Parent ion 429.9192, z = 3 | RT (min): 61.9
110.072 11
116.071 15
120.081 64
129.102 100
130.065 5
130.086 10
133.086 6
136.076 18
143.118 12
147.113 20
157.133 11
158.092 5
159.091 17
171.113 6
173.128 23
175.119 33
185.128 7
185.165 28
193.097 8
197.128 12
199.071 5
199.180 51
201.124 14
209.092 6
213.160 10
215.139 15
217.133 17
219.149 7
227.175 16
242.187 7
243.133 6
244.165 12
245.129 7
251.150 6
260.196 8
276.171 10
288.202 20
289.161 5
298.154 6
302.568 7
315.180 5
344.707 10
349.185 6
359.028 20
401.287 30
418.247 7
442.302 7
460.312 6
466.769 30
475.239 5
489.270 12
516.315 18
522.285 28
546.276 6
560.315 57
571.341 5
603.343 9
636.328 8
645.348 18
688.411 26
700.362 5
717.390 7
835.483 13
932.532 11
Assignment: LLEPFKGTINR, probability 0.99
Formula: C59H98N16O16; Calculated mass: 1286.7347 Da; Intensity explained: 36%; Protein: Paramyosin (GEV33_012666, A0A8J6L7Z8); Location: 77-87; Protein's organism: Tenebrio molitor; Measured neutral mass: 1286.736 Da
Marked peaks:
120.081 → imm(F)
158.092 → y1-NH3
175.119 → y1
199.180 → a2
227.175 → b2
289.161 → y2
344.707 → y6++
418.247 → y7++
466.769 → y8++
522.285 → y9-H2O++
560.315 → y5
688.411 → y6
835.483 → y7
932.532 → y8

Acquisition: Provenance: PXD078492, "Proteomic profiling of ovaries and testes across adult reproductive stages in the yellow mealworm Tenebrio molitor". The specimen is from Tenebrio molitor. Sample details: material: ovary; time: 1 days post-eclosion. Digestion enzyme: trypsin. Instrument: Q Exactive HF; fragmentation: HCD.